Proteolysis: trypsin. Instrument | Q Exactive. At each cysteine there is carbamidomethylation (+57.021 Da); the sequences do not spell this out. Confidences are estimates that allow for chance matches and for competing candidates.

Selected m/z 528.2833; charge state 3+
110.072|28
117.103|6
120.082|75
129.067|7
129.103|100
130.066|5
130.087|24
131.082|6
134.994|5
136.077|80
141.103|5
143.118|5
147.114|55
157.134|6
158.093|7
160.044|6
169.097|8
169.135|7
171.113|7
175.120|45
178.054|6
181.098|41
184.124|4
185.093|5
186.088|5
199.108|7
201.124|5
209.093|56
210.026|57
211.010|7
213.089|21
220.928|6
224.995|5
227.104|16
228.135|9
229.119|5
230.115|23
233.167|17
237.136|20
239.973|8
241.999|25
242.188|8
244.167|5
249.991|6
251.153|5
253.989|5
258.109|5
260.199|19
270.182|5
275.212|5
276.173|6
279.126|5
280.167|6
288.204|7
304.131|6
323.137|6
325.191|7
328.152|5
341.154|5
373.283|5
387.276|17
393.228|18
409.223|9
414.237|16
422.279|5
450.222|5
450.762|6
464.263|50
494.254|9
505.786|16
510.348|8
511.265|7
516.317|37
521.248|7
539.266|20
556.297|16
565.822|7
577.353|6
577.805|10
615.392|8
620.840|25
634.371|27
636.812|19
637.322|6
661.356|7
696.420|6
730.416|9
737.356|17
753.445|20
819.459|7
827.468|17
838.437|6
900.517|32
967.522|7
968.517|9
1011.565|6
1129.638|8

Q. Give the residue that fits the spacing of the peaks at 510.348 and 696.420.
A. Delta = 186.072; match: tryptophan (W) (residue mass 186.079).

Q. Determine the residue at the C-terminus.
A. Residue: lysine (K).

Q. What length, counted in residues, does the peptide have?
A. It contains 13 residues.

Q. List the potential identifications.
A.
  EPVQTQFGWHIIK, probability 99%

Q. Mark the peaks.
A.
* 147.114 = y1 +K
* 260.199 = y2 +I
* 373.283 = y3 +I
* 510.348 = y4 +H
* 696.420 = y5 +W
* 753.445 = y6 +G
* 900.517 = y7 +F
* 450.762 = y7++
* 227.104 = b2 +EP
* 129.103 = y1-H2O
* 130.087 = y1-NH3
* 242.188 = y2-H2O
* 209.093 = b2-H2O
* 199.108 = a2
* 325.191 = internal PVQ
* 494.254 = internal GWHI
* 110.072 = H immonium
* 120.082 = F immonium

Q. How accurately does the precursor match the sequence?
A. The deviation from the calculated m/z of 528.2841 is -1.4 ppm.

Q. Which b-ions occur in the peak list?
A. b2.

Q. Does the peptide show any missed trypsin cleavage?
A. No, none.